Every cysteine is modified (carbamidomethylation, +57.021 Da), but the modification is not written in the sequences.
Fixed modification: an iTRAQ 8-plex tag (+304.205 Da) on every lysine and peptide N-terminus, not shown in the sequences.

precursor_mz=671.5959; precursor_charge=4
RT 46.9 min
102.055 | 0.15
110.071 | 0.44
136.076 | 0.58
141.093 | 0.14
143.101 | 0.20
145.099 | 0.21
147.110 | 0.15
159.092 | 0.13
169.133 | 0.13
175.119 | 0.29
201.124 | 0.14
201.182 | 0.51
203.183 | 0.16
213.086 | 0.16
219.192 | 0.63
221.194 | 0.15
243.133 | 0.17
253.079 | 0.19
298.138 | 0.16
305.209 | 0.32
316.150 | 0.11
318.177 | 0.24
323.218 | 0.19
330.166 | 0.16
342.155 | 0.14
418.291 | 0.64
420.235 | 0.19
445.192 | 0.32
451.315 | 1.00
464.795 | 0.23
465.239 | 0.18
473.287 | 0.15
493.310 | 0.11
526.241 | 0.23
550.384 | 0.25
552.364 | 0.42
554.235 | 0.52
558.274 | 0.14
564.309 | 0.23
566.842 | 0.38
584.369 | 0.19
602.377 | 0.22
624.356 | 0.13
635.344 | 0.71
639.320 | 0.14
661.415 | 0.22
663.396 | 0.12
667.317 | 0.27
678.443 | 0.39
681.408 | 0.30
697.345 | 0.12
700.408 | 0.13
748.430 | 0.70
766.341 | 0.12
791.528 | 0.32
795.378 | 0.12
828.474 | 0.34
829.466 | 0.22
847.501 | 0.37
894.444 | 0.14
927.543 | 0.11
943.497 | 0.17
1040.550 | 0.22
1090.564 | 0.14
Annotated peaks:
451.315 y1 +K
552.364 y2 +T
681.408 y3 +E
828.474 y4 +F
465.239 b1 +C
564.309 b2 +V
635.344 b3 +A
748.430 b4 +I
847.501 b5 +V
663.396 y3-H2O
102.055 imm. E
136.076 imm. Y
305.209 whole tag
Proposed sequence: CVAIVYGGCGGTENLFETK, 99%
Molecular formula: C103[13C]14H187N29[15N]2O36S2 | Monoisotopic mass: 2682.3607 Da | Mass error: -2.3 ppm | Share of listed intensity explained: 32% | Bonds covered: 9 of 18 | Precursor neutral mass: 2682.354 Da

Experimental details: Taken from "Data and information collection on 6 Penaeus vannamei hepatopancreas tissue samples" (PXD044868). The sample analysed here came from Penaeus vannamei. The sample: material: hepatopancreas; treatment: white spot syndrome virus infection; time: 12 h post infection. Protein cleavage by trypsin. Measurements were performed with Q Exactive HF as the instrument.